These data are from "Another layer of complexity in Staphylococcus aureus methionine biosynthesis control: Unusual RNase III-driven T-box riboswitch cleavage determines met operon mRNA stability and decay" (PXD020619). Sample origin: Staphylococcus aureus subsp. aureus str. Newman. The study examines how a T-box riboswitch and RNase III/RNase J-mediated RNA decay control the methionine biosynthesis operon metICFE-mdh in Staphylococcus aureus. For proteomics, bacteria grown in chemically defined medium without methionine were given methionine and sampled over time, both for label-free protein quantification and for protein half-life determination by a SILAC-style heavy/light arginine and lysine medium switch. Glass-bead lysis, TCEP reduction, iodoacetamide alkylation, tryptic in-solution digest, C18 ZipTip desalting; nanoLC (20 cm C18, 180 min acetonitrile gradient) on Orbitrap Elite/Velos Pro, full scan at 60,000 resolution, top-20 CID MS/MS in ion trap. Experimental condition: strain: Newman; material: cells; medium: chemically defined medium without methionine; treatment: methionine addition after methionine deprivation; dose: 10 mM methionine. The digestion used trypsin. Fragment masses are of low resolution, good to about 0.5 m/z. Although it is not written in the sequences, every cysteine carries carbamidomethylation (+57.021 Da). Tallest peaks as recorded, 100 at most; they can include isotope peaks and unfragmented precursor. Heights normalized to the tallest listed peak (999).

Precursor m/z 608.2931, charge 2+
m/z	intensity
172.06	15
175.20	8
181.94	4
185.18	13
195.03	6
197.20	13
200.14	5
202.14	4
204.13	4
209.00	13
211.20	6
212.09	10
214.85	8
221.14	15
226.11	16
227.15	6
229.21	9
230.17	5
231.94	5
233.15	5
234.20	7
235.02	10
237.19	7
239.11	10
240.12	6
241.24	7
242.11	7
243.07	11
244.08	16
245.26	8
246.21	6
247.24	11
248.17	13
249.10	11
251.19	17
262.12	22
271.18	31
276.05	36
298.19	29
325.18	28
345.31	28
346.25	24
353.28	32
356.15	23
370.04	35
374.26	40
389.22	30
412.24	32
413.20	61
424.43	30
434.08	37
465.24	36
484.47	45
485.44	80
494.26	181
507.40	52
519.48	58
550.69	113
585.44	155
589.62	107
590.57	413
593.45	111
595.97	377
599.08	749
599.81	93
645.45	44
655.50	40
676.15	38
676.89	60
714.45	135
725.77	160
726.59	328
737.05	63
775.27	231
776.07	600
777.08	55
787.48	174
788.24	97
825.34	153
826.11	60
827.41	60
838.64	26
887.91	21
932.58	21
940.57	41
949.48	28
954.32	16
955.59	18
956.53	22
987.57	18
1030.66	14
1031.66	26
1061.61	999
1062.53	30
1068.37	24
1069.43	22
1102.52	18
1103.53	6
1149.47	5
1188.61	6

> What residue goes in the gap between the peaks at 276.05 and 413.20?
Observed difference: 137.15. Matching residue: histidine (H). Residue mass: 137.06.

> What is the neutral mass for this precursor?
That works out to 1214.572 Da: (m/z − 1.00728) × 2.

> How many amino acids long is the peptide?
Residue count: 10.

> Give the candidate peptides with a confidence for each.
1. IDCLETAHTR (0.99)

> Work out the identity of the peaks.
276.05 is y2+ | 389.22 is b3+ | 413.20 is y3+ | 485.44 is y8-H2O++ | 494.26 is y8++ | 585.44 is y5+ | 599.08 is p-H2O++ | 714.45 is y6+ | 827.41 is y7+ | 940.57 is b8+